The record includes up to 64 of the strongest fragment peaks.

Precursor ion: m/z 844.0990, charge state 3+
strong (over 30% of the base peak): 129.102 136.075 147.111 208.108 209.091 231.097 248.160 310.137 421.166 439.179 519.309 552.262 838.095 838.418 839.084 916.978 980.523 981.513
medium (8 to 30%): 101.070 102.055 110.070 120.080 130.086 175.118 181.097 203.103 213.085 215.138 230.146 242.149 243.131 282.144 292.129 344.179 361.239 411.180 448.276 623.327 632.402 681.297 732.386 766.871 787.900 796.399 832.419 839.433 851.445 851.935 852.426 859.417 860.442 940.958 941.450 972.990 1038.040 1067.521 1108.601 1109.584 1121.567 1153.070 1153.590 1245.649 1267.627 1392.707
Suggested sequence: QPTELELQQAFHQGQYIASITK
Certainty: confident
Runners-up: none close
PTMs: none
Chemical formula: C113H176N30O36
Theoretical neutral mass: 2529.2864 Da
Matched intensity: 86%
Backbone bonds with an ion: 17 of 21
Measured neutral mass: 2529.275 Da
Order not fixed by the main ion series: Q1-P2, T3-E4, G14-Y16
Identified fragments:
- a1, 101.070
- imm(E), 102.055
- imm(H), 110.070
- imm(F), 120.080
- y1-H2O, 129.102
- y1-NH3, 130.086
- imm(Y), 136.075
- y1, 147.111
- internal TE-CO, 203.103
- b2-H2O, 208.108
- b2-NH3, 209.091
- internal TE-H2O, 213.085
- internal IT, 215.138
- y2-H2O, 230.146
- internal TE, 231.097
- internal LQ, 242.149
- internal EL, 243.131
- y2, 248.160
- internal QY, 292.129
- b3-NH3, 310.137
- internal TEL, 344.179
- y3, 361.239
- b4-NH3, 439.179
- y4, 448.276
- y5, 519.309
- b5-NH3, 552.262
- y11 2+, 623.327
- y6, 632.402
- b6-NH3, 681.297
- y13 2+, 732.386
- b13-H2O 2+, 766.871
- y14-NH3 2+, 787.900
- y14 2+, 796.399
- precursor-H2O 3+, 838.095
- precursor-NH3 3+, 838.418
- y15-H2O 2+, 851.445
- y15-NH3 2+, 851.935
- b15-H2O 2+, 859.417
- y15 2+, 860.442
- y16 2+, 916.978
- b16-H2O 2+, 940.958
- b16-NH3 2+, 941.450
- y17-NH3 2+, 972.990
- y9, 980.523
- y17 2+, 981.513
- y18 2+, 1038.040
- b9, 1067.521
- y10, 1108.601
- b10-NH3, 1121.567
- y20 2+, 1153.070
- y11, 1245.649
- b11-H2O, 1267.627
- y12, 1392.707

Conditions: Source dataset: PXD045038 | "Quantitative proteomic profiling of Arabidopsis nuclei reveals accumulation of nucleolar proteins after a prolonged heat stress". Species sampled: Arabidopsis thaliana. Conditions of this sample: strain: Col-0; material: seedling nuclei; time: 15-day-old seedlings; medium: MS medium with 1% sucrose; extract: nuclear protein extract. Digest: trypsin. Source instrument: Q Exactive Plus.